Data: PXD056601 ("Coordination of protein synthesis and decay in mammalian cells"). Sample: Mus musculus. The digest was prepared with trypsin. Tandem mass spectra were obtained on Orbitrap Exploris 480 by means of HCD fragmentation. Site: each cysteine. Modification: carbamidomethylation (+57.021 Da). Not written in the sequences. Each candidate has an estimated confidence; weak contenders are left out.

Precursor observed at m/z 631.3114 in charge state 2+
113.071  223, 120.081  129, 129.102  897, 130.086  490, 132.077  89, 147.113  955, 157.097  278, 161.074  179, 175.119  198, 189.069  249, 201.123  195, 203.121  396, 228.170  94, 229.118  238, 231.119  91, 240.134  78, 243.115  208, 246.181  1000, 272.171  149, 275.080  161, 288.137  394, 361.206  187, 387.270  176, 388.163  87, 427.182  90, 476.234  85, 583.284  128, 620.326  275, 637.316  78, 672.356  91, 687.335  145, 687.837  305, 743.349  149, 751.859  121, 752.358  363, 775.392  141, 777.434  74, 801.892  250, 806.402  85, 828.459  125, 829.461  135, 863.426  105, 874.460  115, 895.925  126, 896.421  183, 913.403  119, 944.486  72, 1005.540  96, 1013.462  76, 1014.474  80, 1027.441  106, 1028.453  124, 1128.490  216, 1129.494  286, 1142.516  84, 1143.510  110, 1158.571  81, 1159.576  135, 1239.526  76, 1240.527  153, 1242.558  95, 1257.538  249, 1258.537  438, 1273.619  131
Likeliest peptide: NCLVGENNTLK
Confidence in the match: 90%
Modified residues: only the fixed ones; Error: -4.0 ppm; Bonds covered: 4 of 10; From protein: Tyrosine-protein kinase Fer (Fer, P70451); Species: Mus musculus
Ion assignments: 147.113 = y1 | 129.102 = y1-H2O | 130.086 = y1-NH3 | 275.080 = b2 | 775.392 = y7 | 874.460 = y8 | 388.163 = b3
Probably mixed in: VGMVETNSQDRPVDDVK, 3+, precursor 630.31. Ions: 157.097 = b2 | 246.181 = y2 | 288.137 = b3 | 361.206 = y3 | 476.234 = y4 | 672.356 = y6 | 828.459 = y7 | 1158.571 = y10